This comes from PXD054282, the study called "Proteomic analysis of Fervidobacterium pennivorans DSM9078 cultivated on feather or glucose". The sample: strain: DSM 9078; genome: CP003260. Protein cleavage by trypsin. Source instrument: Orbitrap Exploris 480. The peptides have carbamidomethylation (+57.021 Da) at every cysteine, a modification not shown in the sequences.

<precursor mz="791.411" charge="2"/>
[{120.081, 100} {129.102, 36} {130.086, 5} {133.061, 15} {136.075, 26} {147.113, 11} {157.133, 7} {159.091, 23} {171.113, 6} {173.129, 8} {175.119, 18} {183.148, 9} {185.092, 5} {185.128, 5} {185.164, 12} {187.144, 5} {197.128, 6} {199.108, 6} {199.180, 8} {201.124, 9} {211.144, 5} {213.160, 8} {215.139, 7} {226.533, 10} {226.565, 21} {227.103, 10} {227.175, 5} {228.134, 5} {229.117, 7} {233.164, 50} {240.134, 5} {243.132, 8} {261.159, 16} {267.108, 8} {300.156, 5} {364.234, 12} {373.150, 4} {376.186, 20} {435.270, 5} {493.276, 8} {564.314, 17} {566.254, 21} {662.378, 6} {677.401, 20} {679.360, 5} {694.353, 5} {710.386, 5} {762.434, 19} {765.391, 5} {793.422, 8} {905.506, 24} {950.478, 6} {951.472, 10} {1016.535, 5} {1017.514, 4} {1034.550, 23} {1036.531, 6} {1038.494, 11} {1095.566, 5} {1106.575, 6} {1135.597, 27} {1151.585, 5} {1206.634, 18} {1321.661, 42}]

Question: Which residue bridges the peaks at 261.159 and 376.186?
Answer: Peak-to-peak difference 115.027; matches aspartate (D), residue mass 115.027.

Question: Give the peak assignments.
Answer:
175.119	y(1) +R
435.270	y(3) +FL
564.314	y(4) +E
677.401	y(5) +I
905.506	y(7) +LD
1034.550	y(8) +E
1135.597	y(9) +T
1206.634	y(10) +A
1321.661	y(11) +D
261.159	b(2) +FL
376.186	b(3) +D
1016.535	y(8)-H2O
1017.514	y(8)-NH3
233.164	a(2)
201.124	int LD-CO
215.139	int EL-CO
229.117	int LD
243.132	int EL
300.156	int LDA
120.081	immonium F

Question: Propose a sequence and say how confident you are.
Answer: FLDATELDIEFLR (99%)

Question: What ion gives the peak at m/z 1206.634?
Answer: At m/z 1206.634 the ion is y(10), which denotes the last 10 residues (ATELDIEFLR), charge 1+.

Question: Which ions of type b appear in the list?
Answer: b2 and b3.

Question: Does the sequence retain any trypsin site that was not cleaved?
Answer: None present.